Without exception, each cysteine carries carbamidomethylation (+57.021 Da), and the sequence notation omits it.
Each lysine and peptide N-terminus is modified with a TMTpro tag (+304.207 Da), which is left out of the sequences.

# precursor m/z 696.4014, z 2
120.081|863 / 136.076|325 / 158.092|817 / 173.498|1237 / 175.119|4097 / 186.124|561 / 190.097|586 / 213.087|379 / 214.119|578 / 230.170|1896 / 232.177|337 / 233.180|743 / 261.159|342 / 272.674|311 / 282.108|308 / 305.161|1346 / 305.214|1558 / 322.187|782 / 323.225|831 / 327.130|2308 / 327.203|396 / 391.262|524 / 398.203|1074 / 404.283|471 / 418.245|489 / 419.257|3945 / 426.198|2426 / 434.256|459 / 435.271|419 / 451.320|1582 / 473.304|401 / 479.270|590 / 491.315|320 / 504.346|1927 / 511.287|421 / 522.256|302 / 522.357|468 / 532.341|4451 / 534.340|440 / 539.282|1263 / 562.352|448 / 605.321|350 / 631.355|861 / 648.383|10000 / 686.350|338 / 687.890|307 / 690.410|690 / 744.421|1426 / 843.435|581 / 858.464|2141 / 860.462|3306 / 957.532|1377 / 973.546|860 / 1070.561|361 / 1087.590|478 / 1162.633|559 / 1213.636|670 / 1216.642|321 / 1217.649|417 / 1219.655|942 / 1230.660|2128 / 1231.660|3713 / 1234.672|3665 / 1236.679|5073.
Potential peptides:
#1 NIPDNVIFR: high, 99%
Elemental formula: C57[13C]7H103N15[15N]2O17
Precursor error: -0.8 ppm
Share of listed intensity explained: 61%
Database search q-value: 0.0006
From protein: Cadherin-7 (Cdh7, Q5DWV2)
Location: 700-708
Taxon: Rattus norvegicus
Order not shown by the fragments: P3-D4
Peak identities: 175.119 -> y1, 322.187 -> y2, 435.271 -> y3, 534.340 -> y4, 648.383 -> y5, 860.462 -> y7, 973.546 -> y8, 419.257 -> b1, 532.341 -> b2, 744.421 -> b4, 858.464 -> b5, 957.532 -> b6, 158.092 -> y1-NH3, 305.161 -> y2-NH3, 418.245 -> y3-NH3, 631.355 -> y5-NH3, 843.435 -> y7-NH3, 391.262 -> a1, 504.346 -> a2, 687.890 -> precursor-NH3++, 186.124 -> int(NV-CO), 213.087 -> int(PD), 214.119 -> int(NV), 261.159 -> int(IF), 327.130 -> int(PDN), 327.203 -> int(NVI), 426.198 -> int(PDNV), 539.282 -> int(PDNVI), 686.350 -> int(PDNVIF), 120.081 -> imm. F, 305.214 -> intact tag

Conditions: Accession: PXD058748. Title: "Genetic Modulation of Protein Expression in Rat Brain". This one is from Rattus norvegicus. Sample details: material: whole brain. The sample was digested using trypsin. How were the spectra acquired? On Orbitrap Fusion, using HCD.